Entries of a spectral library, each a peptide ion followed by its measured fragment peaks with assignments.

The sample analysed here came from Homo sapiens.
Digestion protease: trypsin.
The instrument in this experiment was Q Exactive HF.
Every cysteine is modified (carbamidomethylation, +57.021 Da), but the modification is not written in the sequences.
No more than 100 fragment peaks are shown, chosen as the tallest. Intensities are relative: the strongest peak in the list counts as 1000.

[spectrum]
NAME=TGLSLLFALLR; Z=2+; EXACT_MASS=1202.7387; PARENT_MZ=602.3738
#Peak m/z,RelativeIntensity,Ion
159.076,196,b2
173.127,99,
175.119,909,y1
185.127,109,
197.128,118,
199.180,143,
201.123,162,
217.133,539,
223.154,154,
227.177,111,
233.164,110,
244.163,91,a3
245.128,173,
251.150,412,
253.165,84,
269.676,162,
272.158,93,b3
288.202,182,y2
303.951,310,
341.179,127,b4-H2O
364.019,88,
364.234,167,
401.287,588,y3
472.316,76,y4
514.310,126,
521.314,125,
538.346,1000,
619.397,585,y5
651.428,905,
710.426,177,
732.481,609,y6
764.505,526,
780.467,94,
813.479,137,
835.545,402,
836.563,105,
841.469,506,
845.557,291,y7
854.525,103,
932.595,550,y8
969.530,330,
1012.559,314,
1040.557,344,
1094.627,93,
1125.653,120,
1153.645,95,
1238.715,135,
ID confidence: very strong